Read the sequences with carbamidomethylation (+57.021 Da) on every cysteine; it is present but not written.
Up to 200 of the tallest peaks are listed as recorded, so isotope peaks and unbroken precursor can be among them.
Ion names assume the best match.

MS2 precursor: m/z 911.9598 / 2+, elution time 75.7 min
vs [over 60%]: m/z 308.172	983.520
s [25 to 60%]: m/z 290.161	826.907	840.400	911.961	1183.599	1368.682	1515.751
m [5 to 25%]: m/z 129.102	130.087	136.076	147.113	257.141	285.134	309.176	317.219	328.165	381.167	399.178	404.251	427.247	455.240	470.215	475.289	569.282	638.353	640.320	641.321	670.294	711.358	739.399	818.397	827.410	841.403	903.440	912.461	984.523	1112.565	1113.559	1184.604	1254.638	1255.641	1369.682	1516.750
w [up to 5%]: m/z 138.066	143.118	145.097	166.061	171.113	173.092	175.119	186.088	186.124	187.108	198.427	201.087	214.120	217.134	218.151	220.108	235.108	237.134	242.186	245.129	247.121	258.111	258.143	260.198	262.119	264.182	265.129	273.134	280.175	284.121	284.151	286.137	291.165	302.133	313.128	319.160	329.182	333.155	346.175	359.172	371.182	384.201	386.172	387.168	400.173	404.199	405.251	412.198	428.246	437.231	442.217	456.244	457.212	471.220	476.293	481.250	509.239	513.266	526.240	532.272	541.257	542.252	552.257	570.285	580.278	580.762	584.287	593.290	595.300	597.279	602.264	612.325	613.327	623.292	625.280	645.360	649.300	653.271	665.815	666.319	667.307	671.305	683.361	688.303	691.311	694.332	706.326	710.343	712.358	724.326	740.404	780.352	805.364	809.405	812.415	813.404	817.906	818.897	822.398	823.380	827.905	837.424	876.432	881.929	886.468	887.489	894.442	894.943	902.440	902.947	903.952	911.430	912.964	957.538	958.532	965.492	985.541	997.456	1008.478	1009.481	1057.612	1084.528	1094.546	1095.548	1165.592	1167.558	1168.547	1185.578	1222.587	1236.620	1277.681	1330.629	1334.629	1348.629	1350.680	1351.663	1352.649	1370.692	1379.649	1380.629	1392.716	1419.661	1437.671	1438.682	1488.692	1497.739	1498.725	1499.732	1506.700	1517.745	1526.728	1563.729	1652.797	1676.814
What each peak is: 129.102 -> y1-H2O+ | 130.087 -> y1-NH3+ | 136.076 -> Imm-Y | 143.118 -> a2+ | 147.113 -> y1+ | 171.113 -> b2+ | 186.088 -> NA internal | 201.087 -> AE internal | 217.134 -> PF-CO internal | 235.108 -> YA internal | 237.134 -> VH internal | 242.186 -> y2-H2O+ | 245.129 -> PF internal | 257.141 -> HF-CO internal | 258.143 -> SGL internal | 260.198 -> y2+ | 262.119 -> FN internal | 280.175 -> a3+ | 285.134 -> HF internal | 286.137 -> HF internal M+1 | 290.161 -> b3-H2O+ | 291.165 -> b3-H2O+ M+1 | 308.172 -> b3+ | 309.176 -> b3+ M+1 | 317.219 -> y3+ | 328.165 -> PFT-H2O internal | 329.182 -> ASGL internal | 333.155 -> FNA internal | 346.175 -> PFT internal | 384.201 -> VHF internal | 399.178 -> HFN internal | 404.251 -> y4+ | 405.251 -> y4+ M+1 | 427.247 -> a4+ | 428.246 -> a4+ M+1 | 437.231 -> b4-H2O+ | 455.240 -> b4+ | 456.244 -> b4+ M+1 | 470.215 -> HFNA internal | 471.220 -> HFNA internal M+1 | 475.289 -> y5+ | 476.293 -> y5+ M+1 | 509.239 -> PFTY internal | 552.257 -> b5-NH3+ | 569.282 -> b5+ | 570.285 -> b5+ M+1 | 580.278 -> PFTYA internal | 584.287 -> b11-H2O++ | 593.290 -> b11++ | 612.325 -> a6+ | 613.327 -> a6+ M+1 | 623.292 -> b6-NH3+ | 638.353 -> y6+ | 640.320 -> b6+ | 641.321 -> b6+ M+1 | 665.815 -> b12-H2O++ | 666.319 -> b12-H2O++ M+1 | 667.307 -> PFTYAS internal | 683.361 -> a7+ | 694.332 -> b7-NH3+ | 710.343 -> b13++ | 711.358 -> b7+ | 712.358 -> b7+ M+1 | 739.399 -> y7+ | 740.404 -> y7+ M+1 | 817.906 -> y15-H2O++ | 818.397 -> y15-NH3++ | 818.897 -> y15-NH3++ M+1 | 822.398 -> b8-H2O+ | 823.380 -> b8-NH3+ | 826.907 -> y15++ | 827.410 -> y15++ M+1 | 827.905 -> y15++ M+2 | 840.400 -> b8+ | 841.403 -> b8+ M+1 | 886.468 -> y8+ | 903.440 -> prec-NH3++ | 911.961 -> prec++ | 912.461 -> prec++ M+1 | 912.964 -> prec++ M+2 | 983.520 -> y9+ | 984.523 -> y9+ M+1 | 1084.528 -> b10+ | 1094.546 -> y10-H2O+ | 1095.548 -> y10-H2O+ M+1 | 1112.565 -> y10+ | 1113.559 -> y10+ M+1 | 1165.592 -> y11-H2O+ | 1167.558 -> b11-H2O+ | 1168.547 -> b11-NH3+ | 1183.599 -> y11+ | 1184.604 -> y11+ M+1 | 1185.578 -> b11+ | 1236.620 -> y12-H2O+ | 1254.638 -> y12+ | 1255.641 -> y12+ M+1 | 1330.629 -> b12-H2O+ | 1348.629 -> b12+ | 1350.680 -> y13-H2O+ | 1351.663 -> y13-NH3+ | 1368.682 -> y13+ | 1369.682 -> y13+ M+1 | 1370.692 -> y13+ M+2 | 1419.661 -> b13+ | 1488.692 -> b14-H2O+ | 1497.739 -> y14-H2O+ | 1498.725 -> y14-NH3+ | 1499.732 -> y14-NH3+ M+1 | 1506.700 -> b14+ | 1515.751 -> y14+ | 1516.750 -> y14+ M+1 | 1517.745 -> y14+ M+2 | 1563.729 -> b15+ | 1652.797 -> y15+ | 1676.814 -> b16+
Candidates:
1. AVHFNAAEPFTYASGLK 99%
Mods: none; Theoretical neutral mass: 1821.9050 Da; Precursor error: +0.0 ppm; Intensity explained: 88%; Protein: Orotate phosphoribosyltransferase (pyrE, A1BAI8); Taxon: Paracoccus denitrificans; Precursor neutral mass: 1821.905 Da; Order taken from the database: A1-V2
Probably mixed in: TAEQDGYVALQLGAGEAK (2+), giving 173.092 -> b2+ | 218.151 -> y2+ | 302.133 -> b3+ | 532.272 -> y6+ | 645.360 -> y7+ | 957.538 -> y10+

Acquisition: Material from Paracoccus denitrificans PD1222 was analysed. Sample conditions: strain: PD1222; material: cells; time: mid-exponential phase; extract: SDS lysate, tryptic peptides (SP3). The proteins underwent trypsin digestion. For these measurements the instrument was Q Exactive.